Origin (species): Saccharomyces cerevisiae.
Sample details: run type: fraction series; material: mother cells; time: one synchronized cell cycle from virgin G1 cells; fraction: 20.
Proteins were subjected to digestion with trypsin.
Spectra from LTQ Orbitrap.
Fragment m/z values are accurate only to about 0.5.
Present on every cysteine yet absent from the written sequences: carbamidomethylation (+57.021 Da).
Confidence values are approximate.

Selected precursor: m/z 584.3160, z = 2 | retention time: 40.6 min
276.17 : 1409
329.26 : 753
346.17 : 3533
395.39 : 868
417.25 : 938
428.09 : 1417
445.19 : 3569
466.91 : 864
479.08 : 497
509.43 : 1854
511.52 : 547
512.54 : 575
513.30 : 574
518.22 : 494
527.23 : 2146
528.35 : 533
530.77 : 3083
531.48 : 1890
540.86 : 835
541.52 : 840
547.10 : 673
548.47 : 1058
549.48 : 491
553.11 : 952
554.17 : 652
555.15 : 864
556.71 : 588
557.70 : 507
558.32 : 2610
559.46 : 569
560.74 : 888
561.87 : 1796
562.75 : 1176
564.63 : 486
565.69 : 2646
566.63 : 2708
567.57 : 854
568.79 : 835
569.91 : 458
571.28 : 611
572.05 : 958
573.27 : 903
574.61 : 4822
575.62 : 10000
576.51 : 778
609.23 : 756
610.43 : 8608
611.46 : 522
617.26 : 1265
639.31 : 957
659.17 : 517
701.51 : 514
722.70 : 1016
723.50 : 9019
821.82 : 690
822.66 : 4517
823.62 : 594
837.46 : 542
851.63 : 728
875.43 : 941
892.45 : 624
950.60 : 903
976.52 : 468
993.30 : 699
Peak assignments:
mz,ion
395.39,y3 +LTR(+6)
509.43,y4 +N
610.43,y5 +T
723.50,y6 +I
822.66,y7 +V
950.60,y8 +Q
346.17,b3 +CGQ
445.19,b4 +V
558.32,b5 +I
329.26,b3-NH3
417.25,a4
575.62,precursor-H2O^2
559.46,b5 M+1
611.46,y5 M+1
823.62,y7 M+1
Proposed sequence: CGQVITNLTR(+6)
Probability correct: 99%
Mods: a heavy SILAC label on R10
Calculated monoisotopic mass: 1166.6173 Da
Precursor mass error: +0.1 ppm
Explained intensity: 49%
Backbone bonds with an ion: 6 of 9
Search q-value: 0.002
Precursor neutral mass: 1166.617 Da
Residues whose order the peaks leave open: C1-G2, L8-R10